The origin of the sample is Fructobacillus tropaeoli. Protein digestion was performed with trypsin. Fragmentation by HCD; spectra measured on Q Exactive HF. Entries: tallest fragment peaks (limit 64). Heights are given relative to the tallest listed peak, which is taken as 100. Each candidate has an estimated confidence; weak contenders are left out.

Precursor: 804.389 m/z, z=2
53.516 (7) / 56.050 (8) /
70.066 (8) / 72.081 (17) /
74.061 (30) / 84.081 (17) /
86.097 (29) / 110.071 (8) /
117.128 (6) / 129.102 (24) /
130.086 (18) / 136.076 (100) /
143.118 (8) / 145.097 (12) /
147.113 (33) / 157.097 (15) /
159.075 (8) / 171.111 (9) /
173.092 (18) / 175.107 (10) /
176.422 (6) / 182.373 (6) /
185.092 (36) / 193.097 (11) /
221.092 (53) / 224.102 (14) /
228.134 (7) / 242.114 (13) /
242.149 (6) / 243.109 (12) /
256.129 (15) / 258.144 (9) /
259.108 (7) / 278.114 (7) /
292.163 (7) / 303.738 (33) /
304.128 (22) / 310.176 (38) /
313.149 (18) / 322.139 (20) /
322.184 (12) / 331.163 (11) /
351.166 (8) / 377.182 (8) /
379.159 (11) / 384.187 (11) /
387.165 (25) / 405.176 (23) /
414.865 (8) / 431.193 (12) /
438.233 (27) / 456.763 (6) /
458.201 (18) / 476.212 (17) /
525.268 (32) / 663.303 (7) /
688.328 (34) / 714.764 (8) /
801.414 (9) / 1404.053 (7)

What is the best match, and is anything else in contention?
YGTTAANQIYSGAYK
Conf.: 0.99

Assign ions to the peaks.
y1: 147.113
y2: 310.176
y4: 438.233
y5: 525.268
y6: 688.328
y7: 801.414
b2: 221.092
b3: 322.139
y1-18: 129.102
y1-17: 130.086
y2-18: 292.163
b3-18: 304.128
b4-18: 405.176
b5-18: 476.212
a2: 193.097
int TA-28: 145.097
int GT: 159.075
int TA: 173.092
int QI: 242.149
int NQ: 243.109
int GTTA: 331.163
int YSGA: 379.159
imm. T: 74.061
imm. K-17: 84.081
imm. L/I: 86.097
imm. Y: 136.076

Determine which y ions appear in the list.
y1, y2, y4, y5, y6 and y7.